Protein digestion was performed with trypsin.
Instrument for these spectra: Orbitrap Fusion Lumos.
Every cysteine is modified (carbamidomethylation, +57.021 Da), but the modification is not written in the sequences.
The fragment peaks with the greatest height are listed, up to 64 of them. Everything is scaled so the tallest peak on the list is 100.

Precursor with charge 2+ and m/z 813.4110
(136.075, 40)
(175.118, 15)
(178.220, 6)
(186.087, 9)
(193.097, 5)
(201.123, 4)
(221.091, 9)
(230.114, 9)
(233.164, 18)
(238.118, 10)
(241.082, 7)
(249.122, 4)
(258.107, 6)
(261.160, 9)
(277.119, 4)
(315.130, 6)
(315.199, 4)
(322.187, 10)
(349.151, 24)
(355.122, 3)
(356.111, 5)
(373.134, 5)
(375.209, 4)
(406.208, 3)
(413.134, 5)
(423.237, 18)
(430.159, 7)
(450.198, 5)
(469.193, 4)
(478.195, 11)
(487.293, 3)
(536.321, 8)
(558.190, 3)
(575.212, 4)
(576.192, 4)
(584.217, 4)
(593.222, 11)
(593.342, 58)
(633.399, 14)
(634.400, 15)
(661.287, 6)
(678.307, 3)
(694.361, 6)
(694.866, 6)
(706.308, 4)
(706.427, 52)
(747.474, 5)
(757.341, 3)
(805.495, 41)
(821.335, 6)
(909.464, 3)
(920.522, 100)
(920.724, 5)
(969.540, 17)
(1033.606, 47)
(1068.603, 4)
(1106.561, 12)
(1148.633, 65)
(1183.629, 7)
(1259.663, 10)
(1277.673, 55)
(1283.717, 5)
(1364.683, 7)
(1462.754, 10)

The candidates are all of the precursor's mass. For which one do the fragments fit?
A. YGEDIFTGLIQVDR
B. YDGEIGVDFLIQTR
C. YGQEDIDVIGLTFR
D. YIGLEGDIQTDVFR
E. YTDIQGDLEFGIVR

Candidate C. The counts of b and y ions that match are 3 for A, 2 for B, 18 for C, 3 for D and 3 for E.

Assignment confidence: high, 99%
Ion assignments: Y immonium 136.075, y(1) 175.118, internal GQ 186.087, a(2) 193.097, b(2) 221.091, internal QE-CO 230.114, internal TF 249.122, internal QE 258.107, internal GQE 315.130, y(2) 322.187, b(3) 349.151, internal QED 373.134, y(3)-NH3 406.208, y(3) 423.237, internal GQED 430.159, a(4) 450.198, b(4) 478.195, y(4) 536.321, b(5)-H2O 575.212, b(5)-NH3 576.192, b(5) 593.222, y(5) 593.342, a(6) 678.307, y(12)-H2O^2 694.361, y(12)-NH3^2 694.866, b(6) 706.308, y(6) 706.427, y(7) 805.495, b(7) 821.335, y(8) 920.522, y(9) 1033.606, y(10) 1148.633, y(11)-H2O 1259.663, y(11) 1277.673, y(13) 1462.754